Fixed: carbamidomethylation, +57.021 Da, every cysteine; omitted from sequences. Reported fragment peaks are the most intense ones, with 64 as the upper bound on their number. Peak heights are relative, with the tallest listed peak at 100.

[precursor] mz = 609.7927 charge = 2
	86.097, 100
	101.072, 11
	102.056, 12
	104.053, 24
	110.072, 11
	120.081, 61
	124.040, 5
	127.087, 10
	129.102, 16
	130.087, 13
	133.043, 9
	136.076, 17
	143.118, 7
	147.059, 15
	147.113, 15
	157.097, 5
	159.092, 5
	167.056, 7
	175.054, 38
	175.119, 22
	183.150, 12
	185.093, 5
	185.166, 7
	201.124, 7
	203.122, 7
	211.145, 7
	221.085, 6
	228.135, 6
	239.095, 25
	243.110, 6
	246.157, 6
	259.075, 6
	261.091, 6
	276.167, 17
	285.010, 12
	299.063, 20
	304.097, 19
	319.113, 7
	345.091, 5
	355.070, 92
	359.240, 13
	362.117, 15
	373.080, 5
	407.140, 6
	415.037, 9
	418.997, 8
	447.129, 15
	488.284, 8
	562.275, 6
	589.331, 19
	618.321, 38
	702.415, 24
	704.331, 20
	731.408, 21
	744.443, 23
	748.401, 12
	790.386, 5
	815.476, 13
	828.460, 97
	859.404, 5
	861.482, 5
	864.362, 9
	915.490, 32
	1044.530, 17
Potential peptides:
1) [Carbamyl]-MESPLGSDLAR [0.90]
PTMs: carbamylation on the N-terminus
Calculated mass: 1217.5710 Da
Bonds covered: 8 of 10
Observed mass: 1217.571 Da
Fragment assignments: 86.097: imm(L/I), 828.460: y8, 175.054: b1, 618.321: y6, 915.490: y9, 104.053: imm(M), 175.119: y1, 731.408: y7, 304.097: b2, 1044.530: y10, 147.059: a1, 359.240: y3, 102.056: imm(E), 246.157: y2

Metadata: The sample analysed here came from Enterobacter cloacae. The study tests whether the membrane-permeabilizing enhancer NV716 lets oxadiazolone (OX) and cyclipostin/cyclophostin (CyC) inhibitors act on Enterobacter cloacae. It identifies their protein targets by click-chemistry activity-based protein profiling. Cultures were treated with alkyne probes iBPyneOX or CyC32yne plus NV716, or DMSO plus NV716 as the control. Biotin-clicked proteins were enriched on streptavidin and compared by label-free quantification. Recorded for this sample: strain: ATCC 23355; material: cell lysate; extract: streptavidin enrichment of click-labelled proteins. Enzymatic digestion was performed using trypsin. The mass spectrometer used for acquisition was Q Exactive Plus. Note that fragments of known charge are reported as if singly charged.